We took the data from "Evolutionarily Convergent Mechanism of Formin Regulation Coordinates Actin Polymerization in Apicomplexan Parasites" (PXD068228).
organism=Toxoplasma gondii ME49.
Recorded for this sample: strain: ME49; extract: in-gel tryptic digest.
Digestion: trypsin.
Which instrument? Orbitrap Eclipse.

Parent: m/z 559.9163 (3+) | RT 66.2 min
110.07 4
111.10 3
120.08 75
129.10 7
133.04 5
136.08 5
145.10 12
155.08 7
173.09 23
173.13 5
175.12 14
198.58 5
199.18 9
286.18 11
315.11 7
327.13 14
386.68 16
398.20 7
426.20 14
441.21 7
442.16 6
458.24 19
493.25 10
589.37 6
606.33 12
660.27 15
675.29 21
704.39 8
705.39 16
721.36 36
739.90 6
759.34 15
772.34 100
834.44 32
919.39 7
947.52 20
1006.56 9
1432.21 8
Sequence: FADPDNVFPGC(cam)PGER 0.90
Modifications: carbamidomethylation on C11
Precursor mass error: +1.1 ppm
Matched intensity: 56%
Cleavages seen: 6 of 14
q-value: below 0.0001
Protein match: K Homology domain-containing protein (TGME49_241170, S8FAG1)
Residues: 949-963
Precursor neutral mass: 1676.727 Da
Stretches of unproven order: F1-N6, G10-C11, P12-E14
Fragment matches:
- 120.08: immonium F
- 133.04: immonium C(cam)
- 155.08: int. PG
- 175.12: y1+
- 315.11: int. PGC(cam)
- 327.13: int. PDN
- 386.68: y7++
- 426.20: int. PDNV
- 441.21: y4-NH3+
- 442.16: int. DPDN
- 458.24: y4+
- 660.27: b6+
- 675.29: y6+
- 759.34: b7+
- 772.34: y7+